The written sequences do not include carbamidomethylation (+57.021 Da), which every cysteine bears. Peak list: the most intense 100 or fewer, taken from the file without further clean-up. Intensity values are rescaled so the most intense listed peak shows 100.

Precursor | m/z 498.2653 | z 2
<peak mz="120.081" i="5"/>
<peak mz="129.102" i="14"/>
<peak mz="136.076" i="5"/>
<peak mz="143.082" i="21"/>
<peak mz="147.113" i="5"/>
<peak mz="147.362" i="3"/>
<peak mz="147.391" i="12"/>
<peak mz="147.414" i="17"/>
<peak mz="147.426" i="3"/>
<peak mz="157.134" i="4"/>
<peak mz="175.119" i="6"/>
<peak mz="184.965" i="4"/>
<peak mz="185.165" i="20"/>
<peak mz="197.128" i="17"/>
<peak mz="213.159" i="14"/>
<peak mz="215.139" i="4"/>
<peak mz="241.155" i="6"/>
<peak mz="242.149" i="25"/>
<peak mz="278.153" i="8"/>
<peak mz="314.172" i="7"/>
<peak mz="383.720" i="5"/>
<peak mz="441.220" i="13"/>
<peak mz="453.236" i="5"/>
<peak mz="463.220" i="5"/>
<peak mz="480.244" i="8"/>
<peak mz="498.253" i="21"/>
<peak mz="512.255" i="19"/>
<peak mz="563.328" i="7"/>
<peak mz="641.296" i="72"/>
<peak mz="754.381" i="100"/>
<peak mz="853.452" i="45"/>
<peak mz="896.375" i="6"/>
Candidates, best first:
#1 AAVIEAYMK	near certain
Mass error: +0.3 ppm
Intensity explained: 73%
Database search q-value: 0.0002
Neutral mass: 994.516 Da
Peak identities: 129.10 y1-H2O, 136.08 imm(Y), 143.08 b2, 147.11 y1, 185.17 int VI-CO, 213.16 int VI, 242.15 b3, 278.15 y2, 314.17 int IEA, 441.22 y3, 512.26 y4, 641.30 y5, 754.38 y6, 853.45 y7

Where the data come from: Species listed for the study: Spodoptera frugiperda and Trichoplusia ni. Recorded for this sample: strain: High Five; material: cells; extract: tryptic peptides, high pH reversed-phase prefractionated; method: MaxQuant Andromeda peak list, HCD FTMS. Protein cleavage by trypsin. Multiply charged fragments may be listed at their singly charged m/z, since the data were charge-deconvoluted.